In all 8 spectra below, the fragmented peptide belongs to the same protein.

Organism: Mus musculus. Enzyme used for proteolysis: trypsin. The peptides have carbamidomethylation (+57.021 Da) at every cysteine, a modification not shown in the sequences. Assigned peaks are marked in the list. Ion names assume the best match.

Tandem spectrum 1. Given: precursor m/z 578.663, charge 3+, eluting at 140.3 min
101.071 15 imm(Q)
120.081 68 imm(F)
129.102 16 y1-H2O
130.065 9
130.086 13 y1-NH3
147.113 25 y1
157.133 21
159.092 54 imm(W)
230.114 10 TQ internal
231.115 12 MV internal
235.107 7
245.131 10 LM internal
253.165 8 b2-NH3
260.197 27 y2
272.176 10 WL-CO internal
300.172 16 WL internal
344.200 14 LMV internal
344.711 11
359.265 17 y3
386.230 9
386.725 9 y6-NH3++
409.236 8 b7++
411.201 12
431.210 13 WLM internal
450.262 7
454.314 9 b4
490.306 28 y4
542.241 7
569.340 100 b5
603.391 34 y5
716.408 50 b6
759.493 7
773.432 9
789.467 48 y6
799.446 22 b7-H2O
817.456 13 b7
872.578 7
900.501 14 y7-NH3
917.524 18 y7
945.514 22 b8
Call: LRALDFTQWLMVLK
Probability: 0.99

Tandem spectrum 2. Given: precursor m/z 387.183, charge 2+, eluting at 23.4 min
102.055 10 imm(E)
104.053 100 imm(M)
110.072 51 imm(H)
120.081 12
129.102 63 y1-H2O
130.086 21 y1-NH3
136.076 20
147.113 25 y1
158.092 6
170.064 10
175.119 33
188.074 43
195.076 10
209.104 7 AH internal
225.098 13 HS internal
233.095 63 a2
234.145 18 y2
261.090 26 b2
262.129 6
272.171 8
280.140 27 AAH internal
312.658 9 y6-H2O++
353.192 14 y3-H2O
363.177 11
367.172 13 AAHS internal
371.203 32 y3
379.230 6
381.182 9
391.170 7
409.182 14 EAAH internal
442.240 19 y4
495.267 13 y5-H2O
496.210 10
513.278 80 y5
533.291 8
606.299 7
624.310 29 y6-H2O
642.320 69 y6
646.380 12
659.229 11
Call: MEAAHSK
Probability: 0.99

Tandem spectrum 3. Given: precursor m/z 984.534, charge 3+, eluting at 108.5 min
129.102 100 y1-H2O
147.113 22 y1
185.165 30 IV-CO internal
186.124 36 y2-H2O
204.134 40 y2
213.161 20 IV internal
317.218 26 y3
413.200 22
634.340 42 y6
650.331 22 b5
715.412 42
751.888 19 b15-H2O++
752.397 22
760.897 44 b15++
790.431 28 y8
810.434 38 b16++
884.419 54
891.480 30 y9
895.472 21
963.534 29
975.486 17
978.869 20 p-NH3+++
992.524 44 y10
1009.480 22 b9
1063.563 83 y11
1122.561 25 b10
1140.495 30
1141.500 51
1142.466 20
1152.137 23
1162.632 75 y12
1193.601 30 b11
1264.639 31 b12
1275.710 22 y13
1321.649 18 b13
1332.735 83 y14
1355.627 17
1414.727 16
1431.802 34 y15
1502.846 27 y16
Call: KNM[Oxidation]LFSGTNIAAGKAVGIVATTGVSTEIGK
Probability: 0.99

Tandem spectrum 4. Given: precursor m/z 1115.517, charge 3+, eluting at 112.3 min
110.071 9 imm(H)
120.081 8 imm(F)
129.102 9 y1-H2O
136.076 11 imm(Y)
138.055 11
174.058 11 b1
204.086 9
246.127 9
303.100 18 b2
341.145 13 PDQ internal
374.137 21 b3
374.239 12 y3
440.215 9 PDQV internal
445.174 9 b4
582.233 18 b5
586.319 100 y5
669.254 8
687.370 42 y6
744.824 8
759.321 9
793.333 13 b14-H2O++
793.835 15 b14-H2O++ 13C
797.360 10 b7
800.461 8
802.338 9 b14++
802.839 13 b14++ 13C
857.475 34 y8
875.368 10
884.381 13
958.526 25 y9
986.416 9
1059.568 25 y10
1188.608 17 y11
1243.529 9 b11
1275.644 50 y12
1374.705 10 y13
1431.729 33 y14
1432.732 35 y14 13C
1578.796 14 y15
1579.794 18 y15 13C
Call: [Acetyl]-MEAAHSKSTEECLSYFGVSETTGLTPDQVK
Probability: 0.99

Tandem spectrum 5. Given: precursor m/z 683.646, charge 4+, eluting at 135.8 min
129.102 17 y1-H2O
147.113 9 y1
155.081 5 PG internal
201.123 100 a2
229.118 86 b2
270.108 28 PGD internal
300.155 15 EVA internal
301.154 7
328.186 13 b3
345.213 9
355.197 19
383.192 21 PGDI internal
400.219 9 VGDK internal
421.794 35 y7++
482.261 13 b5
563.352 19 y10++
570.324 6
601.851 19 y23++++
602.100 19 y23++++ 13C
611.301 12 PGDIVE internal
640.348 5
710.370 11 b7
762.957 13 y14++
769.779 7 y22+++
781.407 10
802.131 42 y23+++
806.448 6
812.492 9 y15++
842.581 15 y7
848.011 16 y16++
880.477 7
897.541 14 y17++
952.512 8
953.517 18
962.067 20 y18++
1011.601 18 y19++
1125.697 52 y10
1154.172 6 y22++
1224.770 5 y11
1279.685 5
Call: DIVPGDIVEVAVGDKVPADIRILSIK
Probability: 0.99

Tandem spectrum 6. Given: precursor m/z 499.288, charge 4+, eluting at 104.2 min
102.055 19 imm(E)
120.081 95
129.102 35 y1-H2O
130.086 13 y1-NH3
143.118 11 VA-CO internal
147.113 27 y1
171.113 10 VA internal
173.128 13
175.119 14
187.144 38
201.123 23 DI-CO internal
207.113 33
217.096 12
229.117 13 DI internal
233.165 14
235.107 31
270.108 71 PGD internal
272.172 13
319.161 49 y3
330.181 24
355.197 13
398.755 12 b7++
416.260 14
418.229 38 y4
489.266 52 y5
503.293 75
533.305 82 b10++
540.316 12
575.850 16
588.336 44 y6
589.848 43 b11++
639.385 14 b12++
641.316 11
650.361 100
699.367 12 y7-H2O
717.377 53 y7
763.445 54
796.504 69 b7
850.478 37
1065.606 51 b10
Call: IKARDIVPGDIVEVAVGDK
Probability: 0.99
Likely interfering peptide: FSLFSAAVR, charge 2, m/z 499.28; its peaks: y1 175.119, b2 235.107, y4 416.260, y5 503.293, y6 650.361, y7 763.445, y8 850.478

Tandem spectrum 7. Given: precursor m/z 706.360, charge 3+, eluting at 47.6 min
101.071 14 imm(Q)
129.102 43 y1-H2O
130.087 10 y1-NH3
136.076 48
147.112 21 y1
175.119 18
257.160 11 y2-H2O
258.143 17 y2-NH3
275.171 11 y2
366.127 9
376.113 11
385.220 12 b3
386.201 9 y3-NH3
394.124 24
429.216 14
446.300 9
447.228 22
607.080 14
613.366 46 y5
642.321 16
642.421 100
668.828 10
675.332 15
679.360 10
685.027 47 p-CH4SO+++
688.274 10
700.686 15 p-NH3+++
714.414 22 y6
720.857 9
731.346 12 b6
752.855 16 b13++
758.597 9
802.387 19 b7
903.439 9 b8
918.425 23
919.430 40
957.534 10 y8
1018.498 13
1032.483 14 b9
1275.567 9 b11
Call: IRDQM[Oxidation]AATEQDKTPLQQK
Probability: 0.99

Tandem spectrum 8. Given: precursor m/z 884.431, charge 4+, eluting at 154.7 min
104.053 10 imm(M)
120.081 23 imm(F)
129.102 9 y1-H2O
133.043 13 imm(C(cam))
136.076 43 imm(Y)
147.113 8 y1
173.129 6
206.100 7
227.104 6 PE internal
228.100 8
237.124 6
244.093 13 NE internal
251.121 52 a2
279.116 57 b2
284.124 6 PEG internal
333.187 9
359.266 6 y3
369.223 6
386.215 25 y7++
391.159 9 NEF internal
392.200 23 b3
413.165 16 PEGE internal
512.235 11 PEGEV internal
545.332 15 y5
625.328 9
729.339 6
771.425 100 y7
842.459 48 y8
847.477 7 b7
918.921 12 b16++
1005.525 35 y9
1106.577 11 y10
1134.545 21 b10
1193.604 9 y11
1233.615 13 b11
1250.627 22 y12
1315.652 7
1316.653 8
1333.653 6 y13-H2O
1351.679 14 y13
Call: MFIIDKVDGDVCSLNEFSITGSTYAPEGEVLK
Probability: 0.99

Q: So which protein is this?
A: Sarcoplasmic/endoplasmic reticulum calcium ATPase 1 (Atp2a1, Q8R429).

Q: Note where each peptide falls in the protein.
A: MEAAHSK (1-7), MEAAHSKSTEECLSYFGVSETTGLTPDQVK (1-30), IKARDIVPGDIVEVAVGDK (140-158), DIVPGDIVEVAVGDKVPADIRILSIK (144-169), KNMLFSGTNIAAGKAVGIVATTGVSTEIGK (205-234), IRDQMAATEQDKTPLQQK (235-252), MFIIDKVDGDVCSLNEFSITGSTYAPEGEVLK (366-397), LRALDFTQWLMVLK (959-972).

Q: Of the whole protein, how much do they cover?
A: 15% of the protein: 154 of 994 residues.